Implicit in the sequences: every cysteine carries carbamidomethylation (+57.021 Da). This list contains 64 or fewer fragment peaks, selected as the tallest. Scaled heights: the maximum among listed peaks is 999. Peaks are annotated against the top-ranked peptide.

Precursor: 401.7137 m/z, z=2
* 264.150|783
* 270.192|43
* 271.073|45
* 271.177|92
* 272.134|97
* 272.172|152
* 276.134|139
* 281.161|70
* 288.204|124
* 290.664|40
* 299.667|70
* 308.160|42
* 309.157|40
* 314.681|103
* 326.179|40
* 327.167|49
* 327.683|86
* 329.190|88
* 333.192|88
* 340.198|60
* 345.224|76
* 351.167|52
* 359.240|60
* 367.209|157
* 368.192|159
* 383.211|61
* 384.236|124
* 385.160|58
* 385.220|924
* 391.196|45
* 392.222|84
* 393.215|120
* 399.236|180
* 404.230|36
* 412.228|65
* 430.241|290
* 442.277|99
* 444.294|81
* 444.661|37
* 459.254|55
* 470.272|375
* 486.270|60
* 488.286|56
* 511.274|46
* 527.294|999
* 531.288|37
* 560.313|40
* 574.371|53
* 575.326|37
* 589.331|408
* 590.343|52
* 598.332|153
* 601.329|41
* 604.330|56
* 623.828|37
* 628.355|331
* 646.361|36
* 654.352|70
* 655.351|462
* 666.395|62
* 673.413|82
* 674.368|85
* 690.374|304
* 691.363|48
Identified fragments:
- 272.172: y2 +RP
- 329.190: y3 +G
- 430.241: y4 +T
- 527.294: y5 +P
- 264.150: y5^2+
- 598.332: y6 +A
- 299.667: y6^2+
- 655.351: y7 +G
- 276.134: b3 +FGA
- 412.228: y4-18
- 290.664: y6-18^2+
- 327.167: internal GAPT
Rank 1: FGAPTGRP
Estimated confidence: 0.99
Matched intensity: 37%
Bonds covered: 6 of 7
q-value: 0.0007
Protein match: DEAD-box ATP-dependent RNA helicase RhpA (deaD, Q1D5I0)
Taxon: Myxococcus xanthus

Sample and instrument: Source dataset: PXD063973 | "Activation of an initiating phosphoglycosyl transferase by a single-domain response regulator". The sample was sourced from Myxococcus xanthus DK 1622. Experimental condition: strain: DK1622 background; material: cells. The digesting enzyme was trypsin. Acquired on Orbitrap Exploris 480 with HCD.